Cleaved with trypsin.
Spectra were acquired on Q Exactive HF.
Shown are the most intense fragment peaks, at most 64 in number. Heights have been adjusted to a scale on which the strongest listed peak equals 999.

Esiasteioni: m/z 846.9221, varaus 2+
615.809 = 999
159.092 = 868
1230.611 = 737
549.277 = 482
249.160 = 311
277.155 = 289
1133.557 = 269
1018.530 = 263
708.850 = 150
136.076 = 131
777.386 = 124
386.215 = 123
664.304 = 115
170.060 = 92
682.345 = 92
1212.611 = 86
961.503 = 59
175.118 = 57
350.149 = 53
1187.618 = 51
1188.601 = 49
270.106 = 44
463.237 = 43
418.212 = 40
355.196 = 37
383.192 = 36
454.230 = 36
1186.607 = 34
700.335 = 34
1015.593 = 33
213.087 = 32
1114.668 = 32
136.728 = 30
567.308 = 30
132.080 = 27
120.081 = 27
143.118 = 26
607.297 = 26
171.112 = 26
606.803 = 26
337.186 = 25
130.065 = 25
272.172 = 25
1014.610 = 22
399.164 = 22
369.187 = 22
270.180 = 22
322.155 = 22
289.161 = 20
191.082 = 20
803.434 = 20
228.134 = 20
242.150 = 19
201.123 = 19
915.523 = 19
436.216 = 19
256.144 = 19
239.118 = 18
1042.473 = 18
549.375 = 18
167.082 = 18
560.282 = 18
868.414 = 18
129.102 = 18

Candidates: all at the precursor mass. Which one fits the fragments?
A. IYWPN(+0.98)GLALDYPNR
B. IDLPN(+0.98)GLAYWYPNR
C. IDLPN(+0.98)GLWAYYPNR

Choice A (IYWPN(+0.98)GLALDYPNR). For the b and y ions, the match counts are 15 for A, 4 for B and 4 for C.

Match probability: 99%
Identified fragments: immonium Y 136.076; internal GL-CO 143.118; immonium W 159.092; internal GL 171.112; y1 175.118; internal PN(+0.98) 213.087; internal GLA 242.150; a2 249.160; internal PN(+0.98)G 270.106; b2 277.155; y2 289.161; internal YW-CO 322.155; internal YW 350.149; y3-NH3 369.187; internal PN(+0.98)GL 383.192; y3 386.215; internal WPN(+0.98) 399.164; internal PN(+0.98)GLA 454.230; b3 463.237; y4 549.277; b4 560.282; y11-H2O 2+ 606.803; y11-NH3 2+ 607.297; y11 2+ 615.809; y5 664.304; y12-NH3 2+ 700.335; y12 2+ 708.850; y6 777.386; y8 961.503; y9 1018.530; y10 1133.557; y11-H2O 1212.611; y11 1230.611